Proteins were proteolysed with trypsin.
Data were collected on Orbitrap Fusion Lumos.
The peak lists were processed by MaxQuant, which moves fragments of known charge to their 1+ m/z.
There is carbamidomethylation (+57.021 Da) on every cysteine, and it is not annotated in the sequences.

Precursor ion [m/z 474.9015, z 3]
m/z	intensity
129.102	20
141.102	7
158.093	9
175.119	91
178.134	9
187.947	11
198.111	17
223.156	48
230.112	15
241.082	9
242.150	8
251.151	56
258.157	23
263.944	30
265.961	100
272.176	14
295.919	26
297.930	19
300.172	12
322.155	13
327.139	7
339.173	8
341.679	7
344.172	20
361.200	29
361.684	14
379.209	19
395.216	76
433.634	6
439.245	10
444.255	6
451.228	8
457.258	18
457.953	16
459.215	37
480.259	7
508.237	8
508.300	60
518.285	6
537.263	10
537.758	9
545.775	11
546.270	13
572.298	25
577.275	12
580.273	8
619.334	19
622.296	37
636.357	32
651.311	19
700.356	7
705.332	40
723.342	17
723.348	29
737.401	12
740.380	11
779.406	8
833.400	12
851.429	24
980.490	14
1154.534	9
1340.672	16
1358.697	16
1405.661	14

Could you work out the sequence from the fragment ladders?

The precursor has m/z 474.9015 and charge 3+, which gives a neutral mass of 1421.683 Da.

In the y series, reading runs from the C-terminus and begins at water plus a proton (19.018):
y1 175.119: +156.101 = R
y2 322.155: +147.036 = M(+15.99)
y3 459.215: +137.060 = H
y4 572.298: +113.083 = L/I
y5 700.356: +128.058 = Q
What remains between the final y ion and the whole peptide (MH+)? 722.33 = an unresolved gap

Beginning at a proton (1.007), read the b ions from the N-terminus:
b2 251.151: +250.144 = maybe H + L/I; order not shown
b3 379.209: +128.058 = Q
b5 622.296: +243.087 = maybe D + Q, or E + N, or G + W; order not shown
b6 723.342: +101.046 = T

Putting the steps together: [250.144 Da]Q[243.087 Da]TQLHM[Oxidation]R. This is not a full sequence. Read L as L or I.

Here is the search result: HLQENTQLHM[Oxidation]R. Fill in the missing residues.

Gap 250.144 -> HL (250.143)
Gap 243.087 -> EN (243.086)
Total: 1421.683 Da calculated, 1421.683 Da from the precursor.

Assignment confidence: 0.99
What each peak is:
y1: 175.119
y3-CH4SO: 395.216
y4-CH4SO: 508.300
b2: 251.151
a2: 223.156
b6-H2O: 705.332
b5: 622.296
y3: 459.215
y5-CH4SO: 636.357
b3-H2O: 361.200
y4: 572.298
y2-CH4SO: 258.157
b3: 379.209
b6: 723.342
y3-CH4SO 2+: 198.111
y3 2+: 230.112
y8-CH4SO: 980.490
y2: 322.155
y6-CH4SO: 737.401
y9-H2O: 1154.534
y1-NH3: 158.093
y5: 700.356
int TQLH: 480.259